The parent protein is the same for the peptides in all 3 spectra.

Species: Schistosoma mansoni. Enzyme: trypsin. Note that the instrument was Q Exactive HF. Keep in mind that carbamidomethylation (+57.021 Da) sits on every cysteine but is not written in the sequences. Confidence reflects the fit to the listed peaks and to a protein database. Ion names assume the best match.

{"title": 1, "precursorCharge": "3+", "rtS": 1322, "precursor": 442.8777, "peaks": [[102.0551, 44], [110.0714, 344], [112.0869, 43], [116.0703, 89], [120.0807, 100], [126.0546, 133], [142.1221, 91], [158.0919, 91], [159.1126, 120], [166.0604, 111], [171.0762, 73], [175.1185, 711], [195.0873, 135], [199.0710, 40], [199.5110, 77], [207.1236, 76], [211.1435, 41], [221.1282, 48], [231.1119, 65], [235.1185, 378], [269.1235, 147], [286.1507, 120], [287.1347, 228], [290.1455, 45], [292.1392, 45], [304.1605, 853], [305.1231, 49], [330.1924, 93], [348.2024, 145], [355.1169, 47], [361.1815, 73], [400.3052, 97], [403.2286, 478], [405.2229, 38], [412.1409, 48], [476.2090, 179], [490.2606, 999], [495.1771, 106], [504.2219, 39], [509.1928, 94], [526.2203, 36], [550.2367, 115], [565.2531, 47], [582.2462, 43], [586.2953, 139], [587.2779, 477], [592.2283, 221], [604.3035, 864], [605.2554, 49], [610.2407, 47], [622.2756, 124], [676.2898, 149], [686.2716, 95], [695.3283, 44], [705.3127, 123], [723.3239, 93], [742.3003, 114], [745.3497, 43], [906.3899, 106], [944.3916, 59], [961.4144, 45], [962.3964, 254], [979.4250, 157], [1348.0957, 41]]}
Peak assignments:
ion	m/z
y1	175.1185
y2	304.1605
y3	403.2286
y4	490.2606
y5	604.3035
y9	979.4250
b2	211.1435
b3	348.2024
b4	405.2229
b5	565.2531
b6	622.2756
b7	723.3239
y1-NH3	158.0919
y2-H2O	286.1507
y2-NH3	287.1347
y5-H2O	586.2953
y5-NH3	587.2779
y7-NH3	745.3497
y9-H2O	961.4144
y9-NH3	962.3964
y10-NH3^2	550.2367
b3-H2O	330.1924
b7-H2O	705.3127
b9-H2O	906.3899
a7	695.3283
internal HG	195.0873
internal PH-CO	207.1236
internal PH	235.1185
internal PHG	292.1392
internal HGC	355.1169
internal HGCG	412.1409
internal PHGCG	509.1928
internal PHGCGT	610.2407
Imm-E	102.0551
Imm-H	110.0714
Imm-R-NH3	112.0869
Candidate: LPHGCGTNSVER (confidence 99%)

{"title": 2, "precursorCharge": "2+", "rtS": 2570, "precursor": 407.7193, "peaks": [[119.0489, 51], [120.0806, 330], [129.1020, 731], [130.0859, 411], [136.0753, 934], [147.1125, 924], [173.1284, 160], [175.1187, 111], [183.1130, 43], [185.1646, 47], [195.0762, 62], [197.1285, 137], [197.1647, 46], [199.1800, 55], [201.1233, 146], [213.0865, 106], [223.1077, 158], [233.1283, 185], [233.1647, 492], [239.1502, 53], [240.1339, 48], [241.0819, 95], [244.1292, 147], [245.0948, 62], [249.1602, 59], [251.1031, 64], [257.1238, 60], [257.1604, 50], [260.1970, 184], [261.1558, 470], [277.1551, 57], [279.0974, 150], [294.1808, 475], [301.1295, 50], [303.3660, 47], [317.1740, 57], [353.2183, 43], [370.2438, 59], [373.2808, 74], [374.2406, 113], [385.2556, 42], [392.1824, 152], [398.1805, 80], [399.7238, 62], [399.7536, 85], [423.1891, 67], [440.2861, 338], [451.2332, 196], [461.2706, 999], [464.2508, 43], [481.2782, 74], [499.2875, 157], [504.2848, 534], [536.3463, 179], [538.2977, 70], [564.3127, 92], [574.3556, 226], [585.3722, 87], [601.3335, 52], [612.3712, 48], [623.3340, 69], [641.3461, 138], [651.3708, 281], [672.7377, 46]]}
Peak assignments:
ion	m/z
y1	147.1125
y2	261.1558
y3	374.2406
y4	461.2706
y5	574.3556
b2	241.0819
y1-H2O	129.1020
y1-NH3	130.0859
y2-NH3	244.1292
b4-H2O	423.1891
a2	213.0865
Candidate: (pyro)-QEISLNK (confidence 99%)
Apparently also in the isolation window: KQLELNPYHPM(ox)IK, 4+, precursor 407.47. Ions: b2 257.1604, y2 260.1970, b3 370.2438, b4 499.2875, y4 504.2848, b5 612.3712, y5 641.3461

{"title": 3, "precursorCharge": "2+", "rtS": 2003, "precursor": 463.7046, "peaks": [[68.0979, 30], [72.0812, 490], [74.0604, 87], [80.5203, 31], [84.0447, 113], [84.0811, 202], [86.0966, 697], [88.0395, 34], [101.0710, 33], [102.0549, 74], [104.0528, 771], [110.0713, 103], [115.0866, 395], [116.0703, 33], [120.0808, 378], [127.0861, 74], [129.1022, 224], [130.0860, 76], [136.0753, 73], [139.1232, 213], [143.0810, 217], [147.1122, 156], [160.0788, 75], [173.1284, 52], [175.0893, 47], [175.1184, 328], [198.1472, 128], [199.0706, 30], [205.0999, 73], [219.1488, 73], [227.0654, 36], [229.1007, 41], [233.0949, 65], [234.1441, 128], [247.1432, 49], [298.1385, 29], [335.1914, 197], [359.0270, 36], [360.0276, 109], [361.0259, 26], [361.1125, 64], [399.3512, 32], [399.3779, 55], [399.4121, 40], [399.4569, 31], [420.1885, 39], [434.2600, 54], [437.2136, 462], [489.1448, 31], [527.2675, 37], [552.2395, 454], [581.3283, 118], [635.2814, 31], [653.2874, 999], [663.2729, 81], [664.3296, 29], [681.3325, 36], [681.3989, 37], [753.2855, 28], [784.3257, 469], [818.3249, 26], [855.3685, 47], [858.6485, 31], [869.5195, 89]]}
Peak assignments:
ion	m/z
y1	175.1184
y3	437.2136
y4	552.2395
y5	653.2874
y6	784.3257
y7	855.3685
b2	143.0810
y3-NH3	420.1885
y5-H2O	635.2814
a2	115.0866
internal MT-CO	205.0999
internal MT	233.0949
Imm-T	74.0604
Imm-D	88.0395
Imm-M	104.0528
Imm-F	120.0808
Candidate: AAMTDFDR (confidence 99%)

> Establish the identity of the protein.
Large ribosomal subunit protein eL14 (Q15ER7).

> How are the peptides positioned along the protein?
QEISLNK (49-55), LPHGCGTNSVER (65-76), AAMTDFDR (103-110).

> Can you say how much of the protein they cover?
18% (27 of 146 residues).